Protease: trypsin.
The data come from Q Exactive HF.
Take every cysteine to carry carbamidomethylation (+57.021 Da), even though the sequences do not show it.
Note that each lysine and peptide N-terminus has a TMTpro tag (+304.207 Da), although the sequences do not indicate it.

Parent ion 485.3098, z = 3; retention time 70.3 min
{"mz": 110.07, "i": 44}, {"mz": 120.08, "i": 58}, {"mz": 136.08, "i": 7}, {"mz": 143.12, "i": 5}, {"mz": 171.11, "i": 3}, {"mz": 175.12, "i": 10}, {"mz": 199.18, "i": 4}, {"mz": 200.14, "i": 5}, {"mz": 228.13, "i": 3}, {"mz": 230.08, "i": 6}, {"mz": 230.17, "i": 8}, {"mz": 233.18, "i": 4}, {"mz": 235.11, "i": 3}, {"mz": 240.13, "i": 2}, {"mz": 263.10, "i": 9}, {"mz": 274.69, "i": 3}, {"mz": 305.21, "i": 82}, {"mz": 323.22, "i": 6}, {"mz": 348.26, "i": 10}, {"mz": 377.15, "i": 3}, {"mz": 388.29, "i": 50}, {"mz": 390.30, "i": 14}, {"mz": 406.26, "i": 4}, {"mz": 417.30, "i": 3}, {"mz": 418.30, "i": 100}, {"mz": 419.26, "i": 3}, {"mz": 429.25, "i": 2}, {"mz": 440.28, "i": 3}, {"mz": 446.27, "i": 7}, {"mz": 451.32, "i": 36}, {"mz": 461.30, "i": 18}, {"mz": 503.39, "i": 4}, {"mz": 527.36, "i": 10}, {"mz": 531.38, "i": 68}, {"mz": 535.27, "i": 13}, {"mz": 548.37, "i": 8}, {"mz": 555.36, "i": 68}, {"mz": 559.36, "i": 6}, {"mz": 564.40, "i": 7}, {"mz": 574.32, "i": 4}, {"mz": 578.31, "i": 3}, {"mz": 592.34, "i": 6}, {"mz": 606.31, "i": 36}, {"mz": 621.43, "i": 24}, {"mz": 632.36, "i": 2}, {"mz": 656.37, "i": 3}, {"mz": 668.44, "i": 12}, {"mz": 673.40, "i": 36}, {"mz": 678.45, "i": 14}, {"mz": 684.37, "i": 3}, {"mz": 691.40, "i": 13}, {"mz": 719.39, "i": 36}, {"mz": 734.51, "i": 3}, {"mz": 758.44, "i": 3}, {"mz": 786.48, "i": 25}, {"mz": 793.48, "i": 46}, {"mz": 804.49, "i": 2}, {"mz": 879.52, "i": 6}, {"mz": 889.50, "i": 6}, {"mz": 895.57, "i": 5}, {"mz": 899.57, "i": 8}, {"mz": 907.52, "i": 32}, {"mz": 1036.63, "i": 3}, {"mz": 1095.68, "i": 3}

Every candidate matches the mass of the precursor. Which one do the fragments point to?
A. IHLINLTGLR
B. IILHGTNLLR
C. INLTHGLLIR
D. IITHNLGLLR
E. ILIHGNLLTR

A fits best.

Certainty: confident, 99%
Fragment matches: 110.07 is immonium H, 175.12 is y1, 305.21 is tag ion, 390.30 is a1, 418.30 is b1, 429.25 is y4-NH3, 446.27 is y4, 527.36 is a2, 555.36 is b2, 559.36 is y5, 656.37 is y6-NH3, 668.44 is b3, 673.40 is y6, 786.48 is y7, 895.57 is b5, 899.57 is y8, 1036.63 is y9